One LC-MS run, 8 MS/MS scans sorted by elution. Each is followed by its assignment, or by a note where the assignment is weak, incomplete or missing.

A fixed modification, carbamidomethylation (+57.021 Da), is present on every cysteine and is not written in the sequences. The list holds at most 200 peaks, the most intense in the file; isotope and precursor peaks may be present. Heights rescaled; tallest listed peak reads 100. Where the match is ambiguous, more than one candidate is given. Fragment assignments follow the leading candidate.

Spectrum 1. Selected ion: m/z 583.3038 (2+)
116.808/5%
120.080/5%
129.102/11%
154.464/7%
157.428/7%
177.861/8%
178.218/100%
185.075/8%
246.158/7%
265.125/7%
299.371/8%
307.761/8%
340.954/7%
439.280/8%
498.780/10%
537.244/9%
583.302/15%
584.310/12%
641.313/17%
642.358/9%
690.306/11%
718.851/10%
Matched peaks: no ion series assigned
Best hit: none found

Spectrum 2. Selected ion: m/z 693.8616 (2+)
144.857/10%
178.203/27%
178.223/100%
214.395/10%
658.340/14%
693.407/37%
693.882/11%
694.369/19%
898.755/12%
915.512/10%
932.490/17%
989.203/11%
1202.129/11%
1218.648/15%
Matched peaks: [(932.490, "y6"), (1218.648, "y9 +NTA"), (658.340, "y10++ +P")]
Best hit: APNTAELK[GG]ICR (confidence 0.80); or something unlisted (confidence 0.20)

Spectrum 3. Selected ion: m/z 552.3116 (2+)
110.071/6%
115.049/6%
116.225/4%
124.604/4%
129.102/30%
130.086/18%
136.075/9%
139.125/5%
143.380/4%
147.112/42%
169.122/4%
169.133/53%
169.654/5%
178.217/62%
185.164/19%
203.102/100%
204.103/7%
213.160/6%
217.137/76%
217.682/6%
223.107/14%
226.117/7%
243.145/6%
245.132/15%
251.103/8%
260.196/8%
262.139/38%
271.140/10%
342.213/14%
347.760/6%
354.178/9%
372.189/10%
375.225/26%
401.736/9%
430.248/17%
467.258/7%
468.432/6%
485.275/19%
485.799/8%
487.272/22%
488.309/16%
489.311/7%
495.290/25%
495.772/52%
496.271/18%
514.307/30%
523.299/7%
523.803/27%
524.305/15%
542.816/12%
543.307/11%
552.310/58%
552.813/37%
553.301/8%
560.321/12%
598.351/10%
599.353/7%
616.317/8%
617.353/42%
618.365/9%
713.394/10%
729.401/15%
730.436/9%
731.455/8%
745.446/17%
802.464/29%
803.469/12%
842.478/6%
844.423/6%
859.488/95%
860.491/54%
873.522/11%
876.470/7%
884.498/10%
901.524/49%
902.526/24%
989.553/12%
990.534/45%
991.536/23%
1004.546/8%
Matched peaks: [(147.112, "y1 +K"), (262.139, "y2 +D"), (375.225, "y3 +L"), (488.309, "y4 +I"), (617.353, "y5 +E"), (859.488, "y6 +K[GG]"), (430.248, "y6++"), (990.534, "y7 +M"), (495.772, "y7++"), (245.132, "b2 +LM"), (487.272, "b3 +K[GG]"), (616.317, "b4 +E"), (729.401, "b5 +I"), (842.478, "b6 +L"), (129.102, "y1-H2O"), (130.086, "y1-NH3"), (217.137, "a2"), (543.307, "parent-H2O++"), (552.310, "parent++"), (354.178, "K[GG]E-H2O internal"), (372.189, "K[GG]E internal"), (485.275, "K[GG]EI internal"), (489.311, "y4 isotope"), (496.271, "y7++ isotope"), (552.813, "parent++ isotope"), (860.491, "y6 isotope"), (991.536, "y7 isotope")]
Best hit: LMK[GG]EILDK (confidence 0.95)

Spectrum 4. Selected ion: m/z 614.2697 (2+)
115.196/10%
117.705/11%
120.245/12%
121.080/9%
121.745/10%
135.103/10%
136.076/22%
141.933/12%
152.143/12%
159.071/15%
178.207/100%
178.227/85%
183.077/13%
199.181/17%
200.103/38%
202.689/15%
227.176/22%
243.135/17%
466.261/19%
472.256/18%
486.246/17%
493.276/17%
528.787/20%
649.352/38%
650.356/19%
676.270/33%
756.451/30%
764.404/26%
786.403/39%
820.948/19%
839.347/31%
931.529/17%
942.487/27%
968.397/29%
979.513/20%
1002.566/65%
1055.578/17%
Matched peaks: no ion series assigned
Best hit: unassigned

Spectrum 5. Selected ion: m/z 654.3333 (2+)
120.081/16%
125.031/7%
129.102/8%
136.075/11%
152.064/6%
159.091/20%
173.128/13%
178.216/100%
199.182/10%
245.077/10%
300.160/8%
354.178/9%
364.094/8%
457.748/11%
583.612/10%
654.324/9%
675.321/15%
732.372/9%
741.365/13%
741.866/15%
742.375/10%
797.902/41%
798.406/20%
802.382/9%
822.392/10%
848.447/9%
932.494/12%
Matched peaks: [(932.494, "y7"), (732.372, "b5"), (129.102, "y1-H2O"), (120.081, "imm F")]
Best hit: VFENK[GG]VNSEK (confidence 0.60); or something unlisted (confidence 0.40)

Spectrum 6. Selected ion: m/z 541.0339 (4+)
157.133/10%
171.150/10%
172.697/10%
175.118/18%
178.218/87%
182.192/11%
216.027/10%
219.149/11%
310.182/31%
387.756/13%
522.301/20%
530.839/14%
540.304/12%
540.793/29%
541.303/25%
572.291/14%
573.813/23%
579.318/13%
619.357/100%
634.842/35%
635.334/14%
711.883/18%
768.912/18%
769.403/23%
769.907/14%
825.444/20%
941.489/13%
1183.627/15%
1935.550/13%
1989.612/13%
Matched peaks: [(175.118, "y1 +R"), (573.813, "y8++"), (711.883, "y10++ +YL"), (768.912, "y11++ +N"), (825.444, "y12++ +L")]
Best hit: [Gln->pyro-Glu]-QTLDALNYLHDNK[GG]IIHR (confidence 0.90)

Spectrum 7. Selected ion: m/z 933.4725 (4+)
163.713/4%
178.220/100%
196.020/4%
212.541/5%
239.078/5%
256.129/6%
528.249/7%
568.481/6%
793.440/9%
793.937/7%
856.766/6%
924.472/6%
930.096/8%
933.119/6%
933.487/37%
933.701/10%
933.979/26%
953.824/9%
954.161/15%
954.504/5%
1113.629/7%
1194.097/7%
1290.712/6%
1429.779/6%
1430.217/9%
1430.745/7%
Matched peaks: no ion series assigned
Best hit: unknown

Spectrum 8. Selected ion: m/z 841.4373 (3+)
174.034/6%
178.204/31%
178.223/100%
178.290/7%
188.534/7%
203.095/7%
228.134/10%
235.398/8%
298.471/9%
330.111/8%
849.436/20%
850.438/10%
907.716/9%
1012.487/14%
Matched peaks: [(849.436, "y8"), (1012.487, "y9 +Y"), (228.134, "b2 +LN"), (850.438, "y8 isotope")]
Best hit: LNVWVALLNLENMYGSQESLTK (confidence 0.60); or something unlisted (confidence 0.40)

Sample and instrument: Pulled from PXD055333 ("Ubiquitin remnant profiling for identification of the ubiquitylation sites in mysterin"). organism=Homo sapiens. Conditions of this sample: strain: HEK293T; material: cells; genotype: mysterin RING finger mutant (H4014N) overexpression; extract: K-ε-GG ubiquitin remnant peptide enrichment. Proteins were subjected to digestion with trypsin. Tandem mass spectra were obtained on Orbitrap Fusion Lumos by means of HCD fragmentation.